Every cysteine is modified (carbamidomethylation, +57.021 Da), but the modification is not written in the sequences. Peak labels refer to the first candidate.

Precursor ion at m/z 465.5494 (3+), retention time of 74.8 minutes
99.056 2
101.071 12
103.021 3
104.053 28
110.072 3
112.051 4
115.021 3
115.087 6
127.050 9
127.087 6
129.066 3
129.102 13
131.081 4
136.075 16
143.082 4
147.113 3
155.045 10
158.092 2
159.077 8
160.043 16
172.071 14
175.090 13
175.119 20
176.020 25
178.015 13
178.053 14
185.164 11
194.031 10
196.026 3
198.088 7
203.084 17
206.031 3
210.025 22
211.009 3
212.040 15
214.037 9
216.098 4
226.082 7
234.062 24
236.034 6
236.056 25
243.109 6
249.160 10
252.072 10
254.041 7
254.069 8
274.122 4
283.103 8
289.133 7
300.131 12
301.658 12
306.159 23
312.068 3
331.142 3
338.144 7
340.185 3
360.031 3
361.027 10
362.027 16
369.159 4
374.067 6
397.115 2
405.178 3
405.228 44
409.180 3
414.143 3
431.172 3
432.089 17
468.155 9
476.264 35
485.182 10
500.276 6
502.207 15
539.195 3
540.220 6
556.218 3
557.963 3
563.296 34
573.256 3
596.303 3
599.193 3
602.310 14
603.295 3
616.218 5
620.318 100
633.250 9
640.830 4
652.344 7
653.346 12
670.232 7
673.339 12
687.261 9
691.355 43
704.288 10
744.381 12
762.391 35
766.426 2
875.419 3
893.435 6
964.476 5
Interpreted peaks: 175.119 -> y1 | 306.159 -> y2 | 405.228 -> y3 | 476.264 -> y4 | 563.296 -> y5 | 620.318 -> y6 | 691.355 -> y7 | 762.391 -> y8 | 893.435 -> y9 | 964.476 -> y10 | 172.071 -> b2 | 300.131 -> b3 | 431.172 -> b4 | 502.207 -> b5 | 633.250 -> b6 | 704.288 -> b7 | 158.092 -> y1-17 | 289.133 -> y2-17 | 602.310 -> y6-18 | 603.295 -> y6-17 | 301.658 -> y6-18(2+) | 673.339 -> y7-18 | 744.381 -> y8-18 | 875.419 -> y9-18 | 155.045 -> b2-17 | 283.103 -> b3-17 | 414.143 -> b4-17 | 485.182 -> b5-17 | 616.218 -> b6-17 | 687.261 -> b7-17 | 115.087 -> int. AA-28 | 129.066 -> int. AG | 131.081 -> int. SA-28 | 143.082 -> int. AA | 159.077 -> int. SA | 175.090 -> int. MA-28 | 198.088 -> int. AGS-18 | 203.084 -> int. MA | 216.098 -> int. AGS | 243.109 -> int. NQ | 274.122 -> int. AMA | 331.142 -> int. QMA | 101.071 -> imm. Q | 104.053 -> imm. M
Peptide call: GNQMAMAAGSAVMR, almost certain, 99%
PTMs: none | Share of listed intensity explained: 59% | Protein match: L-2,4-diaminobutyrate:2-ketoglutarate 4-aminotransferase, PvdH (pvdH, Q9I168)

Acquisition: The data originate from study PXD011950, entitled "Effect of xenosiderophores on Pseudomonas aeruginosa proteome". Source species: Pseudomonas aeruginosa PAO1. Recorded for this sample: strain: PAO1; material: cell lysate; medium: iron-starvation medium. Protein cleavage by trypsin. Instrument of acquisition: Q Exactive.